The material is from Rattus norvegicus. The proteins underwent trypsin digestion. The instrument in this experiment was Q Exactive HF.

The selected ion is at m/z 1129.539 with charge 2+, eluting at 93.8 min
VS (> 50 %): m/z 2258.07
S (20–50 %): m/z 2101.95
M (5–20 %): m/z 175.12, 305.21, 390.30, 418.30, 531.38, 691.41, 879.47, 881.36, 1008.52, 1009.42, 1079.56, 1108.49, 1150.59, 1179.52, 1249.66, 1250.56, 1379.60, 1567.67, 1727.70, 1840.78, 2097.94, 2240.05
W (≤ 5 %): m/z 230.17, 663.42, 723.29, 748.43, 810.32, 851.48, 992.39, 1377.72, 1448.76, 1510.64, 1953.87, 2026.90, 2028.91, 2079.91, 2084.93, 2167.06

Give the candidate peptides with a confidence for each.
(+304.21)-LLC(+57.02)GMEAAVQASC(+57.02)MQER
P(correct): 99%
Other contenders: none close

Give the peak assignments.
- 175.12: y1
- 305.21: intact tag
- 390.30: a1
- 418.30: b1
- 531.38: b2
- 663.42: a3
- 691.41: b3
- 723.29: y5
- 748.43: b4
- 810.32: y6
- 851.48: a5
- 879.47: b5
- 881.36: y7
- 992.39: y8-NH3
- 1008.52: b6
- 1009.42: y8
- 1079.56: b7
- 1108.49: y9
- 1150.59: b8
- 1179.52: y10
- 1249.66: b9
- 1250.56: y11
- 1377.72: b10
- 1379.60: y12
- 1448.76: b11
- 1510.64: y13
- 1567.67: y14
- 1727.70: y15
- 1840.78: y16
- 2258.07: parent